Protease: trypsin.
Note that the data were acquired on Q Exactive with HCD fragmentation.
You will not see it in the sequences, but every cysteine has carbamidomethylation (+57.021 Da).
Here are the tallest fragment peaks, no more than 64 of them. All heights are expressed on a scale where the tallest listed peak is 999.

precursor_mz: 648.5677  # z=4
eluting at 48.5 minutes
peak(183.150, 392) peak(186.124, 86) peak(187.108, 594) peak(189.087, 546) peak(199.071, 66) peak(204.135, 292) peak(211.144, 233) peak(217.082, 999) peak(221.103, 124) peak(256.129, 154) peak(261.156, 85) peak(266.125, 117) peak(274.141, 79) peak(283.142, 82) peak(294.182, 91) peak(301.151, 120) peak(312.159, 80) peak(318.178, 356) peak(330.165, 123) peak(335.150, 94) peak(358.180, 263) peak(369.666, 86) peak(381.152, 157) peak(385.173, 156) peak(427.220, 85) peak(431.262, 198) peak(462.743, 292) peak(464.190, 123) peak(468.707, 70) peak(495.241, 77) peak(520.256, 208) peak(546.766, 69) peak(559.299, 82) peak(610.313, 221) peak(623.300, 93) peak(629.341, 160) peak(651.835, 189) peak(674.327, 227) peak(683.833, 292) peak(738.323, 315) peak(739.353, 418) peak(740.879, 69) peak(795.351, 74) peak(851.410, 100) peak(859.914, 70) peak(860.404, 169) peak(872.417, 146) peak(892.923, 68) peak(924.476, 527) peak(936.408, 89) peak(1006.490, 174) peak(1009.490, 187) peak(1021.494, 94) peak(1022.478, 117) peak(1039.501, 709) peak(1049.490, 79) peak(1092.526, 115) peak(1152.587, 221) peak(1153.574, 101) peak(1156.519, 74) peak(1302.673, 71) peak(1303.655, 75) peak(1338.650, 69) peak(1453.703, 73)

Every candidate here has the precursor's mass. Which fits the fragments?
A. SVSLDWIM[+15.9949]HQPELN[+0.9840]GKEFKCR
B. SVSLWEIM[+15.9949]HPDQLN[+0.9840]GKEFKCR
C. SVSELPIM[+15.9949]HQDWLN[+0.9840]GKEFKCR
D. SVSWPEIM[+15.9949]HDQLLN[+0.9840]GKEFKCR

C; SVSELPIM[+15.9949]HQDWLN[+0.9840]GKEFKCR. Matched ions (b and y): 10 for A, 10 for B, 13 for C and 10 for D.

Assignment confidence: 95%
Fragment ions: 1039.501 (y8), 187.108 (b2), 924.476 (y7), 739.353 (y5), 738.323 (internal PIM[+15.9949]HQD), 462.743 (y7(2+)), 358.180 (internal PIM[+15.9949]), 610.313 (y4), 1152.587 (y9), 520.256 (y8(2+)), 381.152 (internal HQD), 385.173 (b4-H2O), 256.129 (b3-H2O), 330.165 (internal SEL), 301.151 (internal N[+0.9840]GK), 1022.478 (y8-NH3), 851.410 (y13-NH3(2+)), 335.150 (y2), 1021.494 (y8-H2O), 623.300 (internal PIM[+15.9949]HQ), 427.220 (internal SELP), 312.159 (internal SEL-H2O), 274.141 (b3), 495.241 (internal PIM[+15.9949]H), 1453.703 (y11), 859.914 (y13(2+)), 1338.650 (y10)